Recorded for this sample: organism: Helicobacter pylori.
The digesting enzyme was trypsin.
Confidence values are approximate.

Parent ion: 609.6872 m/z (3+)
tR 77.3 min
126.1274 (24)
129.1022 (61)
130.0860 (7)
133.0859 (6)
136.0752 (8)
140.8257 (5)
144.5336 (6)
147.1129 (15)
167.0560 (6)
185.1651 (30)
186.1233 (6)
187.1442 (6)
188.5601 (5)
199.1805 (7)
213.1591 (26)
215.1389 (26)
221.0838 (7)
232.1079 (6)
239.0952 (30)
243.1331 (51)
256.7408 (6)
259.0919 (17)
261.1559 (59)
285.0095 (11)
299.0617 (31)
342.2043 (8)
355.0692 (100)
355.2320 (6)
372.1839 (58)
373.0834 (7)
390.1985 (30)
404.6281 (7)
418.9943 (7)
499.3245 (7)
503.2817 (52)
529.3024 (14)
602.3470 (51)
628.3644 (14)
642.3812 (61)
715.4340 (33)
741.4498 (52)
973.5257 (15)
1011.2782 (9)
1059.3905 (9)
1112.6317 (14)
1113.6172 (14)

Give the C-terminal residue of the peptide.
Residue: lysine (K).

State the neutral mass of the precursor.
Neutral mass = 3 × (m/z − 1.00728) = 1826.040 Da.

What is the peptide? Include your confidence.
TGKIEIVLEELVIENK
Probability correct: 99%
Alternatives: none close

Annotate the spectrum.
m/z 147.1129: y1
m/z 261.1559: y2
m/z 390.1985: y3
m/z 503.2817: y4
m/z 602.3470: y5
m/z 715.4340: y6
m/z 973.5257: y8
m/z 529.3024: b5
m/z 642.3812: b6
m/z 741.4498: b7
m/z 1112.6317: b10
m/z 129.1022: y1-18
m/z 130.0860: y1-17
m/z 372.1839: y3-18
m/z 185.1651: int. IV-28
m/z 186.1233: int. GK
m/z 213.1591: int. IV
m/z 215.1389: int. IE-28
m/z 243.1331: int. IE
m/z 259.0919: int. EE
m/z 342.2043: int. EIV

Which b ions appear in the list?
b5, b6, b7 and b10.

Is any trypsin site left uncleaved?
n = 1; after K3.